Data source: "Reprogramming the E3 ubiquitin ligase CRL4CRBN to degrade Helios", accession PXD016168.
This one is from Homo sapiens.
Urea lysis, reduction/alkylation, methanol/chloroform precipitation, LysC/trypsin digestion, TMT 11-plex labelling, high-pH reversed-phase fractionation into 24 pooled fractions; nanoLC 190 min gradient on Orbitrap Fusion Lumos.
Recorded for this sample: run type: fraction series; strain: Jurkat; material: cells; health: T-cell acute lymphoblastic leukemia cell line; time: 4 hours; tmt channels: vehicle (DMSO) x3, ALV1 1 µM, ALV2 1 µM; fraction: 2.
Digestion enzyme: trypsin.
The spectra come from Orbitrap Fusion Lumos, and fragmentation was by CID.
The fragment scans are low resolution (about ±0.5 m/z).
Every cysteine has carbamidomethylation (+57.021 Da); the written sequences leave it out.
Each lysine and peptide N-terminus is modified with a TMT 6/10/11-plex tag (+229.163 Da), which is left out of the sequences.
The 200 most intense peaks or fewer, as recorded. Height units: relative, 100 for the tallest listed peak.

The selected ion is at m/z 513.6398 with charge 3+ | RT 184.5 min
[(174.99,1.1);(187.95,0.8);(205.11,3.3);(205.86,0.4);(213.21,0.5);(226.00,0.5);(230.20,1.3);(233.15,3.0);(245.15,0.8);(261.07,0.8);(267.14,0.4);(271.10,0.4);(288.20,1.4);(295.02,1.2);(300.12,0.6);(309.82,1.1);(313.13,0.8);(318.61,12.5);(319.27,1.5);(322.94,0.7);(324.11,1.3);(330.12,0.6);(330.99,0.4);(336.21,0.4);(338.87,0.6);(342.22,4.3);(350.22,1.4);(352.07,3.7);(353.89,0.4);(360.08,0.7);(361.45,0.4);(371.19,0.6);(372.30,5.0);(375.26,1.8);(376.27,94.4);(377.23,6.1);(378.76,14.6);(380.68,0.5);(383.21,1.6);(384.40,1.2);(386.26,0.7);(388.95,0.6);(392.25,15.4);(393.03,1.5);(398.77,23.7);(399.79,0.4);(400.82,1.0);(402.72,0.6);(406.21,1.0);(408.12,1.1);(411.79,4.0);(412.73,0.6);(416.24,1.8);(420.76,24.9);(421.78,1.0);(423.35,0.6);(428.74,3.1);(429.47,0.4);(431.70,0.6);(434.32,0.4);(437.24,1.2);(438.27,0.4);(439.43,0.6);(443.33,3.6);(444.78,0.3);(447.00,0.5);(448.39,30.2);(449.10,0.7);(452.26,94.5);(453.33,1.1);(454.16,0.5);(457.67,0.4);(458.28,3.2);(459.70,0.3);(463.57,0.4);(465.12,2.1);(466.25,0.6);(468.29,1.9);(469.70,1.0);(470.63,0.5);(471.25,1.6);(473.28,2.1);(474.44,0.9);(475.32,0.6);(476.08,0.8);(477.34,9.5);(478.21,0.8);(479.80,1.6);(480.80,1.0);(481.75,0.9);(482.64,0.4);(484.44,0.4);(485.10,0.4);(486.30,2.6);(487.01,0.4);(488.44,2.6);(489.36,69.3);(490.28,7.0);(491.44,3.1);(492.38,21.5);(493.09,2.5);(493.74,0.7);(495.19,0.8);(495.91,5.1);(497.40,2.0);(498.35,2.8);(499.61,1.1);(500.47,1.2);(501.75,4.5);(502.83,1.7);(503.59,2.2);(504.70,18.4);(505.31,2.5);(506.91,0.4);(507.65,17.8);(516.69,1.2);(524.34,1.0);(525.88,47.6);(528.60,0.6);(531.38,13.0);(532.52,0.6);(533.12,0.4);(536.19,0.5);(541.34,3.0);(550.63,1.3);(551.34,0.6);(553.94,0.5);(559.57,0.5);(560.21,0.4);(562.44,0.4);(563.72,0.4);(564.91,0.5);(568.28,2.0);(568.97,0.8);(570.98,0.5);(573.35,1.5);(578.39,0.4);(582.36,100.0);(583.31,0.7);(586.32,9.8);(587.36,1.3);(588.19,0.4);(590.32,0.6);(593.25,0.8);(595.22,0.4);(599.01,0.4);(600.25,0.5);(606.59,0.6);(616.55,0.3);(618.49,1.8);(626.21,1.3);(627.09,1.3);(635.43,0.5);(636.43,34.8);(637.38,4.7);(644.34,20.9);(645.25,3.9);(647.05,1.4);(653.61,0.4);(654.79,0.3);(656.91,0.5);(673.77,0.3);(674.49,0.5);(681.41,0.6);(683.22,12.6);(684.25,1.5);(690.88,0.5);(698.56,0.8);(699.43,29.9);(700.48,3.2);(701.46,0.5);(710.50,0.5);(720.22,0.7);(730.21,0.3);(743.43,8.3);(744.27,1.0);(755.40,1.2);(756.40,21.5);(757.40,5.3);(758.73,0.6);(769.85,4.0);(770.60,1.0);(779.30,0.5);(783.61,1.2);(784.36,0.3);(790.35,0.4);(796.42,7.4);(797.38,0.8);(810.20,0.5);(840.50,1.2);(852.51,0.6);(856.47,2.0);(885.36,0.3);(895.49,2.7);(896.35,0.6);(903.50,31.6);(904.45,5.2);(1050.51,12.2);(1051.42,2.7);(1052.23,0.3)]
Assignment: ADGLLGM[Oxidation]FLK
Certainty: almost certain, 99%
Competing matches: none
Calculated mass: 1537.8944 Da
Intensity explained: 65%
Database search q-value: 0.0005
From protein: ER membrane protein complex subunit 1 (EMC1, Q8N766)
Organism: Homo sapiens
Observed mass: 1537.898 Da
Peak assignments: 376.27: y1, 377.23: y1 iso1, 378.76: b6++, 392.25: y4++, 420.76: y5++, 443.33: b7-H2O++, 452.26: b7++, 473.28: b3, 474.44: b3 iso1, 477.34: y6++, 489.36: y2, 490.28: y2 iso1, 507.65: prec-H2O+++, 525.88: b8++, 582.36: b9++, 586.32: b4, 587.36: b4 iso1, 636.43: y3, 637.38: y3 iso1, 699.43: b5, 700.48: b5 iso1, 756.40: b6, 757.40: b6 iso1, 903.50: b7, 904.45: b7 iso1, 1050.51: b8, 1051.42: b8 iso1